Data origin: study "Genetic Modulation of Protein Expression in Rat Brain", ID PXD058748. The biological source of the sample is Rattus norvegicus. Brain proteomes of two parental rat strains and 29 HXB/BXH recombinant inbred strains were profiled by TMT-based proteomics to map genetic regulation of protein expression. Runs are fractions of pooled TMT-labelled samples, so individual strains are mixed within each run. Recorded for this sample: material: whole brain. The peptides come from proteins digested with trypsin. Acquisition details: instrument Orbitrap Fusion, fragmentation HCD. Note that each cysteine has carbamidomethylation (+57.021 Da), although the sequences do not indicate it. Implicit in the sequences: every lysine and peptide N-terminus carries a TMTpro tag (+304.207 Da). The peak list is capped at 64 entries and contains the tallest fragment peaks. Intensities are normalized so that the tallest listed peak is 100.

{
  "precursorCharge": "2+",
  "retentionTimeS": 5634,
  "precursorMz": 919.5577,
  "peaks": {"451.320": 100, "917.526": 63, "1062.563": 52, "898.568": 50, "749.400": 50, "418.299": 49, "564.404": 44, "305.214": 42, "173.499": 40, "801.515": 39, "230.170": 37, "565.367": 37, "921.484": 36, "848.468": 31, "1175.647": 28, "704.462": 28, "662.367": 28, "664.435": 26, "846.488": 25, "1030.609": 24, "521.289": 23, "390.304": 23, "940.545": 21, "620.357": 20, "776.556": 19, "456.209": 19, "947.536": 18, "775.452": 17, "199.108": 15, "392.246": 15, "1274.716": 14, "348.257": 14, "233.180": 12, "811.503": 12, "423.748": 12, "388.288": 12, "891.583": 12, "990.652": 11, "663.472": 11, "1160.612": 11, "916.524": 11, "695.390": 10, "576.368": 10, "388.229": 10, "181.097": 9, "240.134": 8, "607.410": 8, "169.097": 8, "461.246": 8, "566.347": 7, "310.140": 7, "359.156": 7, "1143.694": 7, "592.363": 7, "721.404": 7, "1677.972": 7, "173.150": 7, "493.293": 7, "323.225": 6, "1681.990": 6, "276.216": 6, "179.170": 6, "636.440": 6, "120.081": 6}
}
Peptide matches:
1) SEVEVVDLVLK 99%
Modified residues: only the fixed ones | Elemental formula: C71[13C]14H146N14[15N]4O25 | Mass error: -2.7 ppm | Backbone bonds with an ion: 10 of 10 | Species: Rattus norvegicus | Stretches of unproven order: none
Peaks accounted for: intact tag = 305.214; b1 = 392.246; y1 = 451.320; a2 = 493.293; b2 = 521.289; y2 = 564.404; a3 = 592.363; b3 = 620.357; y3 = 663.472; a4 = 721.404; b4 = 749.400; y4 = 776.556; b5 = 848.468; y5 = 891.583; b6 = 947.536; y6 = 990.652; b7 = 1062.563; b8 = 1175.647; b9 = 1274.716
Further peaks fit a co-eluting peptide: IEDLAAILPTEQPAAPEEDK [z=3] - y2 = 566.347; b3 = 662.367; y3 = 695.390; b4 = 775.452; b5 = 846.488; b6 = 917.526; y5 = 921.484; b7 = 1030.609; b8 = 1143.694; y8 = 1160.612